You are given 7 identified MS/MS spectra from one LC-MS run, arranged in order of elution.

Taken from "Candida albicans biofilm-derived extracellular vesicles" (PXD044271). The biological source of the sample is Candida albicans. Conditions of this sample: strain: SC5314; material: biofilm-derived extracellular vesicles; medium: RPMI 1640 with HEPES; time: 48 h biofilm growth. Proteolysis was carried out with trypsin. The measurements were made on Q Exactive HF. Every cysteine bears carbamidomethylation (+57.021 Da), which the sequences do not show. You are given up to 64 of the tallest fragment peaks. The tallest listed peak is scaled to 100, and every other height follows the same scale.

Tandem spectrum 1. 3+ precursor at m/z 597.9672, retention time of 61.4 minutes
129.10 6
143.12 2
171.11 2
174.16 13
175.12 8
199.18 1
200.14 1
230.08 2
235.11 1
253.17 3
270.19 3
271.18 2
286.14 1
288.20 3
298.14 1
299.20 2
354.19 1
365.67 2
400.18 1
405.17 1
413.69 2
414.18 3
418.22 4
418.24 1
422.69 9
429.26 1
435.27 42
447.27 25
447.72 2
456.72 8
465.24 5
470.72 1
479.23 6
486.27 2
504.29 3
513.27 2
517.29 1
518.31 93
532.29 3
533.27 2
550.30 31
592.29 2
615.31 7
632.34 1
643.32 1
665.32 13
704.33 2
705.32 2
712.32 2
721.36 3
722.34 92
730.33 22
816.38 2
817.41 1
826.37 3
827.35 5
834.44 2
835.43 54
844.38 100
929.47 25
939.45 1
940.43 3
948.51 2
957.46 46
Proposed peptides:
* IRESEDNILGDN[+0.9840]FLR (confident, 99%)
Annotated peaks: 844.38 = b7, 722.34 = y6, 835.43 = y7, 957.46 = b8, 435.27 = y3, 550.30 = y4, 929.47 = a8, 730.33 = b6, 665.32 = y5, 422.69 = b7^2, 175.12 = y1, 615.31 = b5, 479.23 = b8^2, 827.35 = b7-NH3, 418.22 = y7^2, 414.18 = b7-NH3^2, 288.20 = y2, 940.43 = b8-NH3, 253.17 = b2-NH3, 270.19 = b2, 826.37 = b7-H2O, 532.29 = y4-H2O, 365.67 = b6^2, 230.08 = int DN, 704.33 = y6-H2O, 171.11 = int LG, 592.29 = precursor-NH3^3, 816.38 = a7, 705.32 = y6-NH3, 533.27 = y4-NH3, 413.69 = b7-H2O^2, 712.32 = b6-H2O, 271.18 = y2-NH3, 486.27 = b4, 948.51 = y8, 143.12 = int LG-CO, 286.14 = int LGD, 939.45 = b8-H2O, 418.24 = y3-NH3, 817.41 = y7-H2O, 470.72 = b8-NH3^2

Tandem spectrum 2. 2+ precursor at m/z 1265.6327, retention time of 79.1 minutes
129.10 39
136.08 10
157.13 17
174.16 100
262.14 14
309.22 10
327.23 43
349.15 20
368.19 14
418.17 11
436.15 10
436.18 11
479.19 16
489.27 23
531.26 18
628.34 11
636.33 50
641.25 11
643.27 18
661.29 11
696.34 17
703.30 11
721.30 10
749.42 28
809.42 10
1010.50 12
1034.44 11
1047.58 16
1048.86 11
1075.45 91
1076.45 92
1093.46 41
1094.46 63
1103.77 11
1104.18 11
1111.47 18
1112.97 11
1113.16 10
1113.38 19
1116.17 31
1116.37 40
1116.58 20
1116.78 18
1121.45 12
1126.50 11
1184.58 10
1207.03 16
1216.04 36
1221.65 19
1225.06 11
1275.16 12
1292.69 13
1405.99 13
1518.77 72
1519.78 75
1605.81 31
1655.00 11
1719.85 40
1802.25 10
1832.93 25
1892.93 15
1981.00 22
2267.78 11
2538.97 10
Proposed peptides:
* NAYSLFLNSPEASSGQIIFGGIDK at M+2 (probable, 90%)
Annotated peaks: 1519.78 = y15 isotope, 1518.77 = y15, 636.33 = y6, 1719.85 = y17, 129.10 = y1-H2O, 1605.81 = y16, 749.42 = y7, 1832.93 = y18, 489.27 = y5, 349.15 = b3, 1221.65 = y12, 531.26 = b5-H2O, 696.34 = b6, 1047.58 = y10, 1892.93 = b18, 262.14 = y2, 1292.69 = y13, 1010.50 = b9, 418.17 = b4-H2O, 436.18 = b4, 136.08 = Imm-Y, 809.42 = b7

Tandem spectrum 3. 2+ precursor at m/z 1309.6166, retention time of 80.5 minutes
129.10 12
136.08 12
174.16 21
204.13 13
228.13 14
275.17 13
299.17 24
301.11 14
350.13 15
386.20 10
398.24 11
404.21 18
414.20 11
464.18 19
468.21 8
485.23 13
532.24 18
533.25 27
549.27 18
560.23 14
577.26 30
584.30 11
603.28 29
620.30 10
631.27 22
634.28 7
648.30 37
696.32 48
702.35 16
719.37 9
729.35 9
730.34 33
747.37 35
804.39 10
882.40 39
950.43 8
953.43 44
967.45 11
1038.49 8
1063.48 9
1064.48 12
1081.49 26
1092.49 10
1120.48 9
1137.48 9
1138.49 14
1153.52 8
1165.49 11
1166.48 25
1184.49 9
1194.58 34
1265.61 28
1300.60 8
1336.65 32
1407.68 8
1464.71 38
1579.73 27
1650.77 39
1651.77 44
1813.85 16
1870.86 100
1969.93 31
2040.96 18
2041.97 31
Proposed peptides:
* YGENLAVGYADGAAALQAWYEEAGK at M+1 (confident, 99%)
Annotated peaks: 1870.86 = y18, 696.32 = y6, 953.43 = y8, 1651.77 = y16 isotope, 882.40 = y7, 1650.77 = y16, 1464.71 = y14, 648.30 = b6, 747.37 = b7, 1194.58 = y10, 730.34 = b7-NH3, 1336.65 = y12, 1969.93 = y19, 2041.97 = y20 isotope, 577.26 = b5, 1265.61 = y11, 533.25 = y5, 1579.73 = y15, 1081.49 = y9, 299.17 = int NLA, 631.27 = b6-NH3, 464.18 = b4, 2040.96 = y20, 404.21 = y4, 549.27 = a5, 1813.85 = y17, 350.13 = b3, 301.11 = int GEN, 560.23 = b5-NH3, 228.13 = int NL, 275.17 = y3, 204.13 = y2, 136.08 = Imm-Y, 129.10 = y1-H2O, 398.24 = int NLAV, 414.20 = int GENL, 967.45 = b9, 620.30 = a6, 804.39 = b8, 386.20 = y4-H2O, 729.35 = b7-H2O, 1063.48 = y9-H2O, 719.37 = a7, 1153.52 = b11, 950.43 = b9-NH3, 1300.60 = precursor-NH3^2, 1407.68 = y13, 1038.49 = b10

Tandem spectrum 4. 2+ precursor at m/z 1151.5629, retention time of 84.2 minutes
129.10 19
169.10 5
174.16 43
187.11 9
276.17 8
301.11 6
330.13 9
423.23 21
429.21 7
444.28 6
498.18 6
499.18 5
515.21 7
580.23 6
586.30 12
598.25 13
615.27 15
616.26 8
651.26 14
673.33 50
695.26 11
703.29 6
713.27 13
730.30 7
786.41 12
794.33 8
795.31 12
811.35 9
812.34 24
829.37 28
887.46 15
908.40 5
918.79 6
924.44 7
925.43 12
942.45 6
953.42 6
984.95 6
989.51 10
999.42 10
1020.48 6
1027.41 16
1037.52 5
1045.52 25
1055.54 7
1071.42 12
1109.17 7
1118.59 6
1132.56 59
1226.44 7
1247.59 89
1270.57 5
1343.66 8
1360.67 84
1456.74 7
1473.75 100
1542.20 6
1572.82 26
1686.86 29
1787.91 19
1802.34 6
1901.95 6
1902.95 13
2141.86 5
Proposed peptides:
* N[+0.9840]VDANTNVLLDSGTTISYFTR (probable, 95%)
Annotated peaks: 1473.75 = y13, 1247.59 = y11, 1360.67 = y12, 1132.56 = y10, 673.33 = y5, 1686.86 = y15, 829.37 = b8, 1572.82 = y14, 1045.52 = y9, 812.34 = b8-NH3, 423.23 = y3, 1787.91 = y16, 887.46 = y7, 598.25 = b6-H2O, 1902.95 = y17 isotope, 713.27 = b7-NH3, 925.43 = b9-NH3, 586.30 = y4, 786.41 = y6, 187.11 = a2, 330.13 = b3, 811.35 = b8-H2O, 276.17 = y2, 616.26 = b6, 515.21 = b5, 924.44 = b9-H2O, 429.21 = int NTNV, 1456.74 = y13-NH3, 1055.54 = b10, 730.30 = b7, 498.18 = b5-NH3, 942.45 = b9, 1901.95 = y17, 301.11 = int DAN, 1037.52 = b10-H2O

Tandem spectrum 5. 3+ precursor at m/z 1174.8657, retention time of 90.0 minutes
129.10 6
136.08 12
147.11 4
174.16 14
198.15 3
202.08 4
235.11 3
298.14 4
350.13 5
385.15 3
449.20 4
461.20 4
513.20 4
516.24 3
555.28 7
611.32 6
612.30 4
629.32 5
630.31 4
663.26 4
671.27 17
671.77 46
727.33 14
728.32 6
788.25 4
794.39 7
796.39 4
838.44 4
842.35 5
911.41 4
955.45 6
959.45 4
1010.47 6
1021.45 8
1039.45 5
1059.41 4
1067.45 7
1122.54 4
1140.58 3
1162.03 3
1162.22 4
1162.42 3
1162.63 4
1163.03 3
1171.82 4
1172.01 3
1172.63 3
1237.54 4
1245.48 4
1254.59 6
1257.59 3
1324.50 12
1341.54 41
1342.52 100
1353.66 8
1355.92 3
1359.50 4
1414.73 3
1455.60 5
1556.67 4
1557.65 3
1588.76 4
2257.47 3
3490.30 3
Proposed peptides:
* NSNSLIYYALDVYAYDVTIPGEGCN[+0.9840]GDGTSYK at M+2 (probable, 90%)
Annotated peaks: 1342.52 = y13, 671.77 = y13^2, 727.33 = y7, 1324.50 = y13-H2O, 136.08 = Imm-Y, 1353.66 = b12, 555.28 = y5, 955.45 = b8, 129.10 = y1-H2O, 1254.59 = b11, 611.32 = b6-H2O, 629.32 = b6, 1455.60 = y14, 350.13 = int AYD, 842.35 = y8, 1245.48 = y12, 1059.41 = y10, 202.08 = b2, 612.30 = b6-NH3, 147.11 = y1, 1122.54 = b10-NH3, 513.20 = int YAYD, 1556.67 = y15, 449.20 = int DVYA, 663.26 = y13-NH3^2, 385.15 = b4-H2O, 516.24 = b5, 235.11 = int YA

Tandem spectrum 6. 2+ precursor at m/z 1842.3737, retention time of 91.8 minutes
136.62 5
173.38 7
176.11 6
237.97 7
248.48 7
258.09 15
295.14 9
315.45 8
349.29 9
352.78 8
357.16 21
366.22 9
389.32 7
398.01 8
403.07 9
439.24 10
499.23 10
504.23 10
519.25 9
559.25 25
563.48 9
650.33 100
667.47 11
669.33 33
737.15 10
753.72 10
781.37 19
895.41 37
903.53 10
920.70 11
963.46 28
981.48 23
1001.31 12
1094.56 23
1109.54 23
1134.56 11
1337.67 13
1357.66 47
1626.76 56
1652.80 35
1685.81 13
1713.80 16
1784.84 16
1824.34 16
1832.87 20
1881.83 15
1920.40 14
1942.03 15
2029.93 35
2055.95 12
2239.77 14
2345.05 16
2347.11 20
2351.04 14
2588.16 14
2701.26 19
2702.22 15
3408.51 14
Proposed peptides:
* GPGTPTWNAVLGWSLDGTSASPGDTFTLNMPCVFK at M+2 (probable, 90%)
Annotated peaks: 650.33 = y5, 1626.76 = y14, 1357.66 = y11, 895.41 = y7, 1652.80 = b16, 2029.93 = y19, 669.33 = int PTWNAV, 963.46 = b10-H2O, 1094.56 = b11, 1109.54 = y9, 981.48 = b10, 357.16 = int PCV, 1832.87 = precursor-NH3^2, 781.37 = y6, 2701.26 = y25, 1713.80 = y15, 1784.84 = y16, 2345.05 = y22, 258.09 = int PC, 2588.16 = y24, 1337.67 = b13, 2055.95 = b21, 1134.56 = b12-NH3, 499.23 = int PTWN, 504.23 = int PCVF, 295.14 = b4-H2O

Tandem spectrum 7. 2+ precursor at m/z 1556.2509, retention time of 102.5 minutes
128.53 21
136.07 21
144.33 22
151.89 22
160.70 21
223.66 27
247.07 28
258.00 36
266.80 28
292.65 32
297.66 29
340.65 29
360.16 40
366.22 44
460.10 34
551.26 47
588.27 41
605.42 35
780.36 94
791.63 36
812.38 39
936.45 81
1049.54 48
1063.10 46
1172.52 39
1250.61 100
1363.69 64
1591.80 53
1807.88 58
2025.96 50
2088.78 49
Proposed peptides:
* MDLIDLEEETIDTEVLNSLGVTQDNFR at M+2 (probable, 90%)
Annotated peaks: 1250.61 = y11, 780.36 = y6, 936.45 = y8, 1363.69 = y12, 1807.88 = y16, 1591.80 = y14, 1049.54 = y9, 551.26 = y4, 588.27 = b5, 360.16 = b3, 812.38 = b7-H2O, 247.07 = b2